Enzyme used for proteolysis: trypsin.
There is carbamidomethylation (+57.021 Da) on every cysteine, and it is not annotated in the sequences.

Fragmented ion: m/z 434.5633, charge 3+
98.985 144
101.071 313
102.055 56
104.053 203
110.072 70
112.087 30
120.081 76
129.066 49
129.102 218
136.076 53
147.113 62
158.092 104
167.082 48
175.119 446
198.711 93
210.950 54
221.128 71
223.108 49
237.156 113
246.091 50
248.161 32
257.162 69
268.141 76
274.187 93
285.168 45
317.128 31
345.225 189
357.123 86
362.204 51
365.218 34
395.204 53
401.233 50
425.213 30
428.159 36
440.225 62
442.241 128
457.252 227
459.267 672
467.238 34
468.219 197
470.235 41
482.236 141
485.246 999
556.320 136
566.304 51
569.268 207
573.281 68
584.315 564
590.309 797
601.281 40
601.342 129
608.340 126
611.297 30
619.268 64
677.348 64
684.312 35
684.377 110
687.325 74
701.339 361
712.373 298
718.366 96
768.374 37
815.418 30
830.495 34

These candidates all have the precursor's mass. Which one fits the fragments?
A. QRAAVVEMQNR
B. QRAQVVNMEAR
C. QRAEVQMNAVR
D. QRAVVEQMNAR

Option C. How many b and y ions match? 2 for A, 2 for B, 10 for C and 2 for D.

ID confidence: high, 99%
Assignments: 485.246 is b(4) | 590.309 is y(5) | 459.267 is y(4) | 584.315 is b(5) | 175.119 is y(1) | 701.339 is y(6)-NH3 | 101.071 is a(1) | 712.373 is b(6) | 457.252 is a(4) | 104.053 is M immonium | 468.219 is b(4)-NH3 | 345.225 is y(3) | 556.320 is a(5) | 442.241 is y(4)-NH3 | 684.377 is a(6) | 158.092 is y(1)-NH3 | 718.366 is y(6) | 274.187 is y(2) | 268.141 is b(2)-NH3 | 257.162 is y(2)-NH3 | 573.281 is y(5)-NH3 | 102.055 is E immonium | 566.304 is b(5)-H2O | 246.091 is int. MN | 285.168 is b(2) | 467.238 is b(4)-H2O | 317.128 is int. MNA | 112.087 is R-NH3 immonium